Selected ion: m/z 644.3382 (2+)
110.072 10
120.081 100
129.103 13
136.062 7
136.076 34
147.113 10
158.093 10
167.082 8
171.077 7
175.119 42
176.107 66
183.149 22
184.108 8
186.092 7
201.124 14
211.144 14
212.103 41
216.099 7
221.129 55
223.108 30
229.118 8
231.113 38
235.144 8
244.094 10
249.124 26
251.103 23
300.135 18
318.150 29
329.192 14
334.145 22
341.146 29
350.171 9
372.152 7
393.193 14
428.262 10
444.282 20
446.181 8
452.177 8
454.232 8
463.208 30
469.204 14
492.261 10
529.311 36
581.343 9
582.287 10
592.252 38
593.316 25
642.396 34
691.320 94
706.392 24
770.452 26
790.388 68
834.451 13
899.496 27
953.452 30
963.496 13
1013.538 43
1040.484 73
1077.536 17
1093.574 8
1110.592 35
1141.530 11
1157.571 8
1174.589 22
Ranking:
* LPNEQLTVAM[Oxidation]R, firm, 99%
PTMs: oxidation on M10
Error: -2.7 ppm
Share of listed intensity explained: 29%
Bonds covered: 8 of 10
Taxon: Spodoptera frugiperda
Precursor neutral mass: 1286.662 Da
Order taken from the database: L6-T7, A9-M10
Matched peaks:
- 1013.538: y9-CH4SO
- 175.119: y1
- 529.311: y5-CH4SO
- 1110.592: y10-CH4SO
- 642.396: y6-CH4SO
- 899.496: y8-CH4SO
- 770.452: y7-CH4SO
- 706.392: y6
- 183.149: a2
- 1174.589: y10
- 1077.536: y9
- 211.144: b2
- 393.193: y3
- 329.192: y3-CH4SO
- 963.496: y8
- 834.451: y7
- 428.262: y4-CH4SO
- 492.261: y4
- 158.093: y1-NH3
- 582.287: b5
- 1157.571: y10-NH3
- 454.232: b4

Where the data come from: The study's record names Spodoptera frugiperda and Trichoplusia ni. The sample was digested using trypsin. Charge deconvolution was applied to those fragments whose charge was readable.